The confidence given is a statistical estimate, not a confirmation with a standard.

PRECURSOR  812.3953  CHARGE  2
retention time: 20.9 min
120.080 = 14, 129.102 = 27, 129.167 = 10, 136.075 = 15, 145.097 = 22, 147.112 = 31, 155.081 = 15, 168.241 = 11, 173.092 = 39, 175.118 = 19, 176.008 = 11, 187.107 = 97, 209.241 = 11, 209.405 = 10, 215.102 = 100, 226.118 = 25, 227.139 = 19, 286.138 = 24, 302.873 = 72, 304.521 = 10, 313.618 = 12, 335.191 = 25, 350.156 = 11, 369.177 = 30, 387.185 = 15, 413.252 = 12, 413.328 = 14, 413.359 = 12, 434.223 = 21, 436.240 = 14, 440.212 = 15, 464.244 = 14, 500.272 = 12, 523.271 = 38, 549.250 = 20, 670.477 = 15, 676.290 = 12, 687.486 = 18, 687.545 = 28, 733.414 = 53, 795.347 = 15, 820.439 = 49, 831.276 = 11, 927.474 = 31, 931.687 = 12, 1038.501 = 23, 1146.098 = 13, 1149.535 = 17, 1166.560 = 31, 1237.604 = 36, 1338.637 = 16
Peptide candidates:
1. DVATAQW(diox)SPLSTTSK (0.90)
Modified residues: dioxidation on W7
Formula: C69H110N18O27
Monoisotopic mass: 1622.7788 Da
Error: -1.7 ppm
Intensity explained: 59%
Bonds covered: 11 of 14
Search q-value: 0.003
Source protein: Titin (Ttn, A2ASS6)
Location: 19139-19153
Residues the ladder does not order: D1-V2, P9-L10, T13-S14
Peak identities: {"129.10": "y1-H2O", "145.10": "int(AT-CO)", "147.11": "y1", "155.08": "int(AT-H2O)", "173.09": "int(AT)", "187.11": "a2", "215.10": "b2", "286.14": "b3", "335.19": "y3", "369.18": "b4-H2O", "387.19": "b4", "436.24": "y4", "440.21": "b5-H2O", "500.27": "int(PLSTT)", "523.27": "y5", "733.41": "y7", "820.44": "y8", "1038.50": "y9", "1149.54": "y10-NH3", "1166.56": "y10", "1237.60": "y11", "1338.64": "y12"}

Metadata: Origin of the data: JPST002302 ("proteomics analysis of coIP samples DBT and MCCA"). The sample was prepared from Mus musculus. The sample: treatment: anti-MCCA antibody pull-down. Cleavage enzyme: trypsin. Peptides were fragmented with HCD and the spectra were recorded on Q Exactive.